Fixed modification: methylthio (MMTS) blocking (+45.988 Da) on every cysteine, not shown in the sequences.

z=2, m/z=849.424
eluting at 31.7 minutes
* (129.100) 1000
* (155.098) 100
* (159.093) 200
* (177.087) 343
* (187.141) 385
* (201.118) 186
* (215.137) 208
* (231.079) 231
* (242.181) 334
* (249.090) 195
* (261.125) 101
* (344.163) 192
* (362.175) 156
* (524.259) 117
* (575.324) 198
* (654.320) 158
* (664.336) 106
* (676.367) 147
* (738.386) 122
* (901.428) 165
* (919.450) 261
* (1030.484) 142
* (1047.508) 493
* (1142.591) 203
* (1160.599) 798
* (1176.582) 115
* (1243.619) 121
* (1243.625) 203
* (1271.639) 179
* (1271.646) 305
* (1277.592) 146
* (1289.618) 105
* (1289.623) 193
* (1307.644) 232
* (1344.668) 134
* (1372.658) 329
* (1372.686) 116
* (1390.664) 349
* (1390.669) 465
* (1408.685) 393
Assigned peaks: {"y2": 177.09, "int(TI)": 215.14, "int(M(+15.99)T-H2O)": 231.08, "int(M(+15.99)T)": 249.09, "int(LM(+15.99))": 261.13, "int(LM(+15.99)T-H2O)": 344.16, "int(LM(+15.99)T)": 362.18, "b9²⁺": 524.26, "b5": 575.32, "b11²⁺": 654.32, "b6": 676.37, "b8-H2O": 901.43, "b8": 919.45, "b9-NH3": 1030.48, "b9": 1047.51, "b10-H2O": 1142.59, "b10": 1160.60, "b11-H2O": 1289.62, "b11": 1307.64, "b12-H2O": 1390.67, "b12": 1408.69}
Peptide call: LKTTMTNEQLM(+15.99)TISA
Match confidence: near certain, 99%
PTMs: oxidation on M11
Formula: C70H124N18O26S2
Calculated mass: 1696.8376 Da
Matched intensity: 54%
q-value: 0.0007
From protein: Serum albumin 2-like (alb2, A0AAD8GI69)
Position in protein: 562-576
Specificity: one end was not made by the enzyme
Residues the ladder does not order: L1-M5, N7-E8, S14-A15

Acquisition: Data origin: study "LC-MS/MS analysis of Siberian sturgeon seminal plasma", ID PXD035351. The material is from Acipenser baerii. Sample conditions: material: seminal plasma; treatment: LH-RH injection. Enzyme used for proteolysis: trypsin. Instrument: Orbitrap Exploris 480.